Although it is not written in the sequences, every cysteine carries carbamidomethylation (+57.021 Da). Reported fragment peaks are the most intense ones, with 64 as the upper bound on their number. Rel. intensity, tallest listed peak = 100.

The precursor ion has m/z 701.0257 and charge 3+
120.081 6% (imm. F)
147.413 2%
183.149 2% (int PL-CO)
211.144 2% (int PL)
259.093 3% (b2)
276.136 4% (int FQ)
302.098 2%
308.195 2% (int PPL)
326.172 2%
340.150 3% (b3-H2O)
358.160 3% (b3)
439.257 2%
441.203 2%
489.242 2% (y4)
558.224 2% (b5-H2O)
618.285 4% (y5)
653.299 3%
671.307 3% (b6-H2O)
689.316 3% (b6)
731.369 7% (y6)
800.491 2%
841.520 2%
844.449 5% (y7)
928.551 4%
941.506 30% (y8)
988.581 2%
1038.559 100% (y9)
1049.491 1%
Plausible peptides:
1. EEVMSLFQVPPLLEENAR (prob. 0.99)
Formula: C93H149N23O30S
Calculated mass: 2100.0561 Da
Precursor mass error: -0.4 ppm
Matched intensity: 88%
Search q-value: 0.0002
Observed mass: 2100.055 Da
Stretches of unproven order: M4-L6, F7-V9, E15-R18

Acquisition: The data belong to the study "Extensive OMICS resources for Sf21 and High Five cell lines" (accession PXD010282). The study's record names Spodoptera frugiperda and Trichoplusia ni. Experimental condition: strain: High Five; material: cells; extract: tryptic peptides, high pH reversed-phase prefractionated; method: MaxQuant Andromeda peak list, HCD FTMS. Protease for the digest: trypsin. Note that fragments of known charge are reported as if singly charged.